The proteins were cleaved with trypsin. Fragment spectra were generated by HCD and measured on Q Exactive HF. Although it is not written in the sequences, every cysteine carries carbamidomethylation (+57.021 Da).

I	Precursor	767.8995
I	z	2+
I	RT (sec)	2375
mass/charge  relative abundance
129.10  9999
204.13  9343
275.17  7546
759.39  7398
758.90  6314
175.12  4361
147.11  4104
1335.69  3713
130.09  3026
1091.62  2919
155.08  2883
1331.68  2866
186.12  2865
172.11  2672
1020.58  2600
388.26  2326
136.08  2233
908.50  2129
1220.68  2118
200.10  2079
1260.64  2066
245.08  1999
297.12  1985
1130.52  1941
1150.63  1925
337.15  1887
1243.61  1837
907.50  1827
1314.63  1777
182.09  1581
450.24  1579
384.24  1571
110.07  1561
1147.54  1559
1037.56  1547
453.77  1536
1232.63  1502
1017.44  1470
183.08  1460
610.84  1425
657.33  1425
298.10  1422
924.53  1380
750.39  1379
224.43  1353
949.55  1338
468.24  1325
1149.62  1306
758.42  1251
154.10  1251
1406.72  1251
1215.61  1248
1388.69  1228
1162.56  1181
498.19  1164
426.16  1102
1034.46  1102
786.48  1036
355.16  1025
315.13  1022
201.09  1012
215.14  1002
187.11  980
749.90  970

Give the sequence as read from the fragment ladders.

Precursor at m/z 767.8995 and 2+, hence neutral mass 1533.784 Da.

The y ions, taken from the C-terminus, build up from water plus a proton (19.018):
y1 147.11: +128.09 = K
y2 204.13: +57.02 = G
y3 275.17: +71.04 = A
y4 388.26: +113.09 = L/I
y 786.48: +398.22 = an unresolved gap
y 949.55: +163.07 = Y
y 1020.58: +71.03 = A
y 1091.62: +71.04 = A
y 1220.68: +129.06 = E
y 1335.69: +115.01 = D
y 1406.72: +71.03 = A
Delta (MH+ - last y): 128.07 = Q

Stepping through the b ions from the N-terminus, beginning from a proton (1.007):
b2 200.10: +199.09 = a gap that may be A + Q (this step gives no order)
b3 315.13: +115.03 = D
b 1034.46: +719.33 = an unresolved gap
b 1147.54: +113.08 = L/I
b 1260.64: +113.10 = L/I
b 1388.69: +128.05 = a gap that may be Q, or A + G (this step gives no order)
What remains between the final b ion and the whole peptide (MH+, less water)? 128.09 = K

The complement of y 786.48 lies 285.14 from b 1034.46: a gap that may be E + R, or V + W (this step gives no order)

Putting the steps together: QADEAAY(285.14 Da)LLAGK. This is not a full sequence. I and L are not distinguished.

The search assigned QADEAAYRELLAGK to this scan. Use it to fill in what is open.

The gap of 285.14 is RE, calculated 285.144.
Whole peptide: calculated 1533.779 Da, measured 1533.784.

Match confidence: 0.99
Assignments: 129.10 = y1-18; 204.13 = y2; 275.17 = y3; 759.39 = precursor-17^2; 758.90 = precursor-18^2; 147.11 = y1; 1335.69 = y12; 130.09 = y1-17; 1091.62 = y10; 186.12 = y2-18; 172.11 = a2; 1020.58 = y9; 388.26 = y4; 136.08 = imm. Y; 1220.68 = y11; 200.10 = b2; 1260.64 = b11; 245.08 = internal-DE; 297.12 = b3-18; 1130.52 = b10-17; 1243.61 = b11-17; 1314.63 = b12-17; 182.09 = b2-18; 1147.54 = b10; 1232.63 = a11; 183.08 = b2-17; 610.84 = y11^2; 657.33 = b12-18^2; 298.10 = b3-17; 949.55 = y8; 1406.72 = y13; 1388.69 = b13; 498.19 = b5-17; 426.16 = b4-18; 1034.46 = b9; 786.48 = y7; 315.13 = b3; 201.09 = internal-EA; 187.11 = y2-17
Likely also present: INRLEAAGVITGYR, charge 2, m/z 766.94; its peaks: 175.12 = y1; 384.24 = b3; 907.50 = y9; 924.53 = b9; 1149.62 = y11